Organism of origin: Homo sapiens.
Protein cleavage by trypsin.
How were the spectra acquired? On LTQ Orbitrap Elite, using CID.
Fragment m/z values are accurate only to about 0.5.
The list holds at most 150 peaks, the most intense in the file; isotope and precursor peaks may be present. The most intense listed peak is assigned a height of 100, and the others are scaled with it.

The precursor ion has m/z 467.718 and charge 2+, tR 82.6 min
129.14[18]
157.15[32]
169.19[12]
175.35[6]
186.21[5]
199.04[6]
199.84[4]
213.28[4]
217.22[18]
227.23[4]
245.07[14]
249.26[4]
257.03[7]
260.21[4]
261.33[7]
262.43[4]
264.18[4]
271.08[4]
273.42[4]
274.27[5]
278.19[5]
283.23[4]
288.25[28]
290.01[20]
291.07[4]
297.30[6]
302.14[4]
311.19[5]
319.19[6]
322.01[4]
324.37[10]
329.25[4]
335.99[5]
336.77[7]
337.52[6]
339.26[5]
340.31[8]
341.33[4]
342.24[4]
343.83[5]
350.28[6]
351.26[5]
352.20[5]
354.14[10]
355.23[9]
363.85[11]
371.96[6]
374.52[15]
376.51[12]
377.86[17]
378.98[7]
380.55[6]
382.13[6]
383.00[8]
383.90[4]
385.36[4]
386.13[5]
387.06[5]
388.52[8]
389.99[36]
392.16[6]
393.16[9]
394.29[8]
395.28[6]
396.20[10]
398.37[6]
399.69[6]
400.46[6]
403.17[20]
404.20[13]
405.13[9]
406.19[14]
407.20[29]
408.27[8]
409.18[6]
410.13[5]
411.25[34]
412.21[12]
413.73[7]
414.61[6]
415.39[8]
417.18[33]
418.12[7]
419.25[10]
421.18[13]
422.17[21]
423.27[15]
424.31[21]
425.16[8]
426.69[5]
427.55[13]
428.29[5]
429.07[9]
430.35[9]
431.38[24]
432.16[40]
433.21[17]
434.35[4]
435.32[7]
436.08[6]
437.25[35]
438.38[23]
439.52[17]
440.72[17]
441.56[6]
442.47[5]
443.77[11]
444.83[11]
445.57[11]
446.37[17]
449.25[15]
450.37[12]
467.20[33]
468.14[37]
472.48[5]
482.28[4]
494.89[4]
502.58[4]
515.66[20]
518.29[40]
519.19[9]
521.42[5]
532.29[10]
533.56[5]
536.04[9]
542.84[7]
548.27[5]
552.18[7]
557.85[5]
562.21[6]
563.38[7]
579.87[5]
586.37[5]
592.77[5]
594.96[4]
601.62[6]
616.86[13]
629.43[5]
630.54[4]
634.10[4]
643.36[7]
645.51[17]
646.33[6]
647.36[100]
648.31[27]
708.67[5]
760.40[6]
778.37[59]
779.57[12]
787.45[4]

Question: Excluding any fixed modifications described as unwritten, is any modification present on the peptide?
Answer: Yes, it is modified: carbamylation on the N-terminus.

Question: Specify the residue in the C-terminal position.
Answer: Residue: arginine (R).

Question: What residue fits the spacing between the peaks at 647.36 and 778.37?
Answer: A residue mass of 131.04, that of methionine (M), matches the observed gap of 131.01.

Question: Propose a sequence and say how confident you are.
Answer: (carb)-LMEDLDR
Match confidence: good
Not ruled out: -

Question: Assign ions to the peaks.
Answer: 647.36 y(5), 778.37 y(6), 518.29 y(4), 389.99 y(6)(2+), 417.18 b(3), 157.15 b(1), 288.25 b(2), 648.31 y(5) iso1, 403.17 y(3), 129.14 a(1), 324.37 y(5)(2+), 532.29 b(4), 519.19 y(4) iso1, 418.12 b(3) iso1, 260.21 a(2)

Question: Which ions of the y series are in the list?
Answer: y3, y4, y5 and y6.

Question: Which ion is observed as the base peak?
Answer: Peak at m/z 647.36, assigned y(5): the last 5 residues (EDLDR), charge 1+.